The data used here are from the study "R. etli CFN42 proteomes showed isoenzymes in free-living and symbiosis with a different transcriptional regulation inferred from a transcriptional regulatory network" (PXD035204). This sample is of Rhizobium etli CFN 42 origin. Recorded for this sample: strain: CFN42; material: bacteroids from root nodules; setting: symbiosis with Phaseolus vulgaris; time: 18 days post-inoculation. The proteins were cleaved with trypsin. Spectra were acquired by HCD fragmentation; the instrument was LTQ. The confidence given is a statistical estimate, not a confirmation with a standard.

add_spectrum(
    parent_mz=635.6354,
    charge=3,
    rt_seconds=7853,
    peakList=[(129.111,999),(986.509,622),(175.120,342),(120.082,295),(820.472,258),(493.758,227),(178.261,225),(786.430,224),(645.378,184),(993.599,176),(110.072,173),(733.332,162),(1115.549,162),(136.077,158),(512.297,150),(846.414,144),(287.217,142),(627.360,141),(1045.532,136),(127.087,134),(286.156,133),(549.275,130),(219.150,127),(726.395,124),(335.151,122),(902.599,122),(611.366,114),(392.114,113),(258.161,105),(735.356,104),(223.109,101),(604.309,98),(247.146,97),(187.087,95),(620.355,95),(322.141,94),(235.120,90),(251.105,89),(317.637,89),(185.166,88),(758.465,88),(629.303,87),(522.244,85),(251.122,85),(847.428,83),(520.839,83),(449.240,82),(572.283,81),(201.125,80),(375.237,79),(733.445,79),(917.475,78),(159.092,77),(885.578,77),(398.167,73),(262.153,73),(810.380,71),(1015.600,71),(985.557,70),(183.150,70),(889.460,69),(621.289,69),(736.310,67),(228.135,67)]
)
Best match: VWM[+15.9949]EDIEPYDVHLSR
How sure: confident
Mass error: +3.6 ppm
Bonds covered: 10 of 14
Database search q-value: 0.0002
From protein: Probable phosphoketolase (RHE_CH03442, Q2K4N7)
Taxon: Rhizobium etli
Neutral mass: 1903.884 Da
Fragment matches:
110.072	imm. H
136.077	imm. Y
159.092	imm. W
175.120	y1
258.161	a2
262.153	y2
286.156	b2
375.237	y3
392.114	internal M[+15.9949]ED
493.758	y8^2+
512.297	y4
549.275	y9-H2O^2+
611.366	y5
726.395	y6
810.380	y13^2+
889.460	y7
986.509	y8
1115.549	y9